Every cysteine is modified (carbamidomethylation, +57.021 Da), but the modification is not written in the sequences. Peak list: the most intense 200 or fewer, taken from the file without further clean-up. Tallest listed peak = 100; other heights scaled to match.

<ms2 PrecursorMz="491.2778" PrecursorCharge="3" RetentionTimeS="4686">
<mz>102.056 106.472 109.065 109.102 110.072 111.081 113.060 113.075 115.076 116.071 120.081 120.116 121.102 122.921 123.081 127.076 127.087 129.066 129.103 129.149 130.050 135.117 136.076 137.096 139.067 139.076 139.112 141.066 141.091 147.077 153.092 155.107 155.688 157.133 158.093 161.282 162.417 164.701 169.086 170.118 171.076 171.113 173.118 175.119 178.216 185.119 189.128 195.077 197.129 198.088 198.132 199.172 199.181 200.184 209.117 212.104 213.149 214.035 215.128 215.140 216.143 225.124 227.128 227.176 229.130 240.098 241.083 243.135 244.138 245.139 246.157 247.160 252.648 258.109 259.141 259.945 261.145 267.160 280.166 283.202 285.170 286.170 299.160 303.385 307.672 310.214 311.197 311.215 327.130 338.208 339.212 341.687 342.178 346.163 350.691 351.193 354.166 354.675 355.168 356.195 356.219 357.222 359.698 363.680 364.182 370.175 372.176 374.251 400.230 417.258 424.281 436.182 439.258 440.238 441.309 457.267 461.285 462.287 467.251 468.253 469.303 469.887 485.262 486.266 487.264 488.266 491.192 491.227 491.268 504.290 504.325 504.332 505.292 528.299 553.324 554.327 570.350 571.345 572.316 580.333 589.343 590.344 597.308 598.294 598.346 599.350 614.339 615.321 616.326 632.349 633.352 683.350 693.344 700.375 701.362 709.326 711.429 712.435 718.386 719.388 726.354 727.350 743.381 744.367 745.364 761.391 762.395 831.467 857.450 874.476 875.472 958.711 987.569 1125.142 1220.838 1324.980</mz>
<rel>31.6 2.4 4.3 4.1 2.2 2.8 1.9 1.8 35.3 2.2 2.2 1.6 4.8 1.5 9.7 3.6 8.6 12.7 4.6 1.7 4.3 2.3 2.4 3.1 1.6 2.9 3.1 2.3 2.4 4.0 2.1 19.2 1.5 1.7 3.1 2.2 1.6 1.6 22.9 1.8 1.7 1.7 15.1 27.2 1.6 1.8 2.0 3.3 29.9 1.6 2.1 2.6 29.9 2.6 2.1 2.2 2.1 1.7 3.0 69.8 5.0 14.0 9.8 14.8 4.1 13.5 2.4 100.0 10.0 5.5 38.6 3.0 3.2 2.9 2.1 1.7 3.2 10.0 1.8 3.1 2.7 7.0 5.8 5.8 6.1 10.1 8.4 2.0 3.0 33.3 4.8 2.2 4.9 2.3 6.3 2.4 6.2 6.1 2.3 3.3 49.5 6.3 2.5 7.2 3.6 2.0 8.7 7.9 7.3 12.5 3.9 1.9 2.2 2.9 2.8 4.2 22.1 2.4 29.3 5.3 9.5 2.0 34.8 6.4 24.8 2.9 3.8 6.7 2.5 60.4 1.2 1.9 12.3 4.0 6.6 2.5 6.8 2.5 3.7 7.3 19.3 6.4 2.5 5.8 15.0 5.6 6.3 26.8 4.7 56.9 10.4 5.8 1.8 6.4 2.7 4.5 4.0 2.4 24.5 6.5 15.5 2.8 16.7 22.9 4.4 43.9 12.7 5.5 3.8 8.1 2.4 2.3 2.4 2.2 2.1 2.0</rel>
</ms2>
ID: ELLELIEQSK[Carbamyl]AR
Estimated confidence: 90%
Bond coverage: 10 of 11; Measured neutral mass: 1470.812 Da
Matched peaks: {"102.056": "a1", "158.093": "y1-NH3", "175.119": "y1", "199.181": "internal LL-CO", "200.184": "internal LL-CO iso1", "215.140": "a2", "216.143": "a2 iso1", "225.124": "b2-H2O", "227.176": "internal LL", "229.130": "y2-NH3", "240.098": "internal EQ-H2O", "243.135": "b2", "244.138": "b2 iso1", "246.157": "y2", "247.160": "y2 iso1", "252.648": "y4++", "258.109": "internal EQ", "259.141": "internal SK[Carbamyl]", "307.672": "y5-H2O++", "338.208": "b3-H2O", "339.212": "b3-H2O iso1", "356.219": "b3", "357.222": "b3 iso1", "400.230": "y3-NH3", "417.258": "y3", "457.267": "a4", "467.251": "b4-H2O", "468.253": "b4-H2O iso1", "469.303": "internal LLEL", "485.262": "b4", "486.266": "b4 iso1", "487.264": "y4-NH3", "488.266": "y4-NH3 iso1", "504.290": "y4", "505.292": "y4 iso1", "570.350": "a5", "580.333": "b5-H2O", "598.346": "b5", "599.350": "b5 iso1", "614.339": "y5-H2O", "615.321": "y5-NH3", "616.326": "y5-NH3 iso1", "632.349": "y5", "633.352": "y5 iso1", "711.429": "b6", "712.435": "b6 iso1", "743.381": "y6-H2O", "744.367": "y6-NH3", "745.364": "y6-NH3 iso1", "761.391": "y6", "762.395": "y6 iso1", "857.450": "y7-NH3", "874.476": "y7", "875.472": "y7 iso1", "987.569": "y8"}

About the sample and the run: The sample was sourced from Methanococcus maripaludis. Sample conditions: strain: JJ (DSM 2067); genome: CP026606; material: cells; medium: McSe medium. Peptides were produced with trypsin as the protease. Instrument used: Q Exactive. Fragmentation used: HCD.